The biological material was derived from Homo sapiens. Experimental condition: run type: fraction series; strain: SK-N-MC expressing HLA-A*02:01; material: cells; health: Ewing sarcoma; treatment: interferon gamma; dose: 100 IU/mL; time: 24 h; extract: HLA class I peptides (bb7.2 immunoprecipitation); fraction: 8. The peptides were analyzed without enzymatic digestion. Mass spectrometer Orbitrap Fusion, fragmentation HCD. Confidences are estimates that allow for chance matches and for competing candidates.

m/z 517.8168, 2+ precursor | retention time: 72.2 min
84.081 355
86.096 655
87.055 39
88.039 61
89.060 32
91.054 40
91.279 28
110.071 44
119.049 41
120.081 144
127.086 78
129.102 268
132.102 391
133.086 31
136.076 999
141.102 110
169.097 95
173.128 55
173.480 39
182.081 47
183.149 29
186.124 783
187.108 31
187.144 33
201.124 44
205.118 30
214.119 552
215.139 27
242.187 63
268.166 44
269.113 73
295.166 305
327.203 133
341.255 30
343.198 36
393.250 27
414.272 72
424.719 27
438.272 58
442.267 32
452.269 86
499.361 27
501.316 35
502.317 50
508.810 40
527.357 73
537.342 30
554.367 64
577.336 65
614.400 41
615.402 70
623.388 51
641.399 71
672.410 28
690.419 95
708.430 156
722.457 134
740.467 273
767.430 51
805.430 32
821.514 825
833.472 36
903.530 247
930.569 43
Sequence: NVIKVSVYL (99%)
Formula: C49H83N11O13; Monoisotopic mass: 1033.6172 Da; Precursor mass error: +1.8 ppm; Share of listed intensity explained: 77%; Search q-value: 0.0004; Protein: COP9 signalosome complex subunit 1 (GPS1, Q13098); Precursor neutral mass: 1033.619 Da; Order not fixed by the main ion series: N1-V2, K4-V5
Fragment ions:
imm(K-NH3)	84.081
imm(L/I)	86.096
a1	87.055
y1	132.102
imm(Y)	136.076
internal VS-H2O	169.097
a2	186.124
internal VS	187.108
b2	214.119
internal IK	242.187
y2	295.166
b3	327.203
internal VIK	341.255
internal KVSV	414.272
b4-NH3	438.272
b8^2	452.269
precursor-H2O^2	508.810
b5-NH3	537.342
b5	554.367
b6-H2O	623.388
b6	641.399
y6-H2O	690.419
y6	708.430
b7-H2O	722.457
b7	740.467
y7	821.514
b8	903.530